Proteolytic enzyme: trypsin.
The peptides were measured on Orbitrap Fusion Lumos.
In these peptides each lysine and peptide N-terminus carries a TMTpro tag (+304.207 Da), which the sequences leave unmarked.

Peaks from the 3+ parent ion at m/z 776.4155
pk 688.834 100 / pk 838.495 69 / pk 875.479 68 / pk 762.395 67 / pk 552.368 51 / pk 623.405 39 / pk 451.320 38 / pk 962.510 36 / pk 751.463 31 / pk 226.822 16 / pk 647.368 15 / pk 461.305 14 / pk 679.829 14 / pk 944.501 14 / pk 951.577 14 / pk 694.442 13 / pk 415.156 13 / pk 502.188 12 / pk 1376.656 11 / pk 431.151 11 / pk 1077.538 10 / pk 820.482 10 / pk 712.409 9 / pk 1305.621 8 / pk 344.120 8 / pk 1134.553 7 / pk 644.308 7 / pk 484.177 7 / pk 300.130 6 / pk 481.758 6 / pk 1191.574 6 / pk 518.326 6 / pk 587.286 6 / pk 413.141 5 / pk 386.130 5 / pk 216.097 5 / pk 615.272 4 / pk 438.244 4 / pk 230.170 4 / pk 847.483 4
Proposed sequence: GVGEDISDGGNAISGAATK
P(correct): 99%
Modified residues: only the fixed ones | Elemental formula: C85[13C]14H165N23[15N]4O36 | Error: -0.6 ppm | Intensity explained: 71% | Cleavages seen: 17 of 18 | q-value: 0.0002 | Neutral mass: 2326.225 Da
Marked peaks: y6 838.495, b6 875.479, b5 762.395, y2 552.368, y3 623.405, y1 451.320, b7 962.510, y5 751.463, b4 647.368, b2 461.305, b7-H2O 944.501, y7 951.577, y4 694.442, b12 1376.656, b8 1077.538, y6-H2O 820.482, b11 1305.621, int DGGN 344.120, b9 1134.553, int GGNA 300.130, b10 1191.574, b3 518.326, int SGA 216.097, a6 847.483